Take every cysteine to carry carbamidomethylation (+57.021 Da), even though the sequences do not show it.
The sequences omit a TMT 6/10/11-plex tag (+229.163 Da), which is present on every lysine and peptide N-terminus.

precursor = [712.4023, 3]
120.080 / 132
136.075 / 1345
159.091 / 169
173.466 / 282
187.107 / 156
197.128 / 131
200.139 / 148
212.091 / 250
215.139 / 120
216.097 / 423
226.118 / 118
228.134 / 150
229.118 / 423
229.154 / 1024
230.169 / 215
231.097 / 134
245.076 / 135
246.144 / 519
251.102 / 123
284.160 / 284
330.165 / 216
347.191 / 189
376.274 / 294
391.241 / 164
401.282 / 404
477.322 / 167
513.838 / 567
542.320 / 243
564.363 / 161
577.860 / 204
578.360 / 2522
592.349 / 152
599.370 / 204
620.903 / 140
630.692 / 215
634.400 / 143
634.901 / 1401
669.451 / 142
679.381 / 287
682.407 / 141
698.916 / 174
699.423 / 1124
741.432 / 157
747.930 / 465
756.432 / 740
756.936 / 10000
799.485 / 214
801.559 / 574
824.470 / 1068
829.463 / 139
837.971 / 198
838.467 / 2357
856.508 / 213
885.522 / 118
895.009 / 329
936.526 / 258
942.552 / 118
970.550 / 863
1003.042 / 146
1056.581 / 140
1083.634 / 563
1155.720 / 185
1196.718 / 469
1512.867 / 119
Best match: KLTPQEIEDYLTNL (almost certain, 99%)
Chemical formula: C91[13C]8H161N19[15N]2O30
Precursor error: -3.6 ppm
Matched intensity: 70%
Backbone bonds with an ion: 9 of 13
Protein match: Proteasome subunit alpha type (CTHT_0013890, G0S1K1)
Residues: 270-283
Neutral mass: 2134.185 Da
Order not fixed by the main ion series: K1-T3, P4-Q5, N13-L14
Peak assignments: 246.144 [y2], 347.191 [y3], 801.559 [b3], 401.282 [b3²⁺], 513.838 [b5²⁺], 1155.720 [b6], 578.360 [b6²⁺], 634.901 [b7²⁺], 699.423 [b8²⁺], 1512.867 [b9], 756.936 [b9²⁺], 838.467 [b10²⁺], 895.009 [b11²⁺], 228.134 [y2-H2O], 229.118 [y2-NH3], 330.165 [y3-NH3], 747.930 [b9-H2O²⁺], 829.463 [b10-H2O²⁺], 936.526 [b12-H2O²⁺], 197.128 [int. LT-H2O], 215.139 [int. LT], 216.097 [int. TN], 226.118 [int. PQ], 245.076 [int. ED], 136.075 [immonium Y], 230.169 [whole tag]

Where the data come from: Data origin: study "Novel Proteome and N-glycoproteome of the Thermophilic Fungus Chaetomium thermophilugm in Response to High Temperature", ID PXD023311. The biological source of the sample is Thermochaetoides thermophila. The digest was prepared with trypsin. These are HCD spectra acquired on Q Exactive Plus.